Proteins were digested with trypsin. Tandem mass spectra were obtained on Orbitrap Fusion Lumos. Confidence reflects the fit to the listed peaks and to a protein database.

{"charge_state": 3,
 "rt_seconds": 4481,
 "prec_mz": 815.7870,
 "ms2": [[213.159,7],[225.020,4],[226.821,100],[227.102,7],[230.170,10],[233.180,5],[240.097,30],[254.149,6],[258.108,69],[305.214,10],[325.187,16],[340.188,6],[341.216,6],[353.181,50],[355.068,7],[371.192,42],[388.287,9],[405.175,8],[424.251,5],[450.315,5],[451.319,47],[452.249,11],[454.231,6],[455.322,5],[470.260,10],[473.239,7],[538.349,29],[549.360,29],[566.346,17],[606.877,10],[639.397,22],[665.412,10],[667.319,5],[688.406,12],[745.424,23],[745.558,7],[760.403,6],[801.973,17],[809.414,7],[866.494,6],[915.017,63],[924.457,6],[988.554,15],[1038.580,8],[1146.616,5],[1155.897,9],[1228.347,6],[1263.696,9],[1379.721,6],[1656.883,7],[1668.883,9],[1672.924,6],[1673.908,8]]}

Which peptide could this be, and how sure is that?
EQIVFPEINYDK(+304.21)VDK(+304.21)
Probability: 0.99

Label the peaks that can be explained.
b(2) 258.108
y(10)(2+) 915.017
b(3)-H2O 353.181
y(1) 451.319
b(3) 371.192
b(2)-H2O 240.097
y(4)(2+) 549.360
y(7)(2+) 745.424
y(2) 566.346
y(8)(2+) 801.973
y(11)(2+) 988.554
y(6)(2+) 688.406
b(4)-H2O 452.249
intact tag 305.214
b(4) 470.260
y(5)(2+) 606.877
y(3) 665.412
internal VFPE 473.239
internal PE 227.102
internal IV 213.159
internal PEIN 454.231
internal QIV 341.216
internal PEI 340.188
y(9)(2+) 866.494

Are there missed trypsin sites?
No cut occurred after K12, so the count is 1.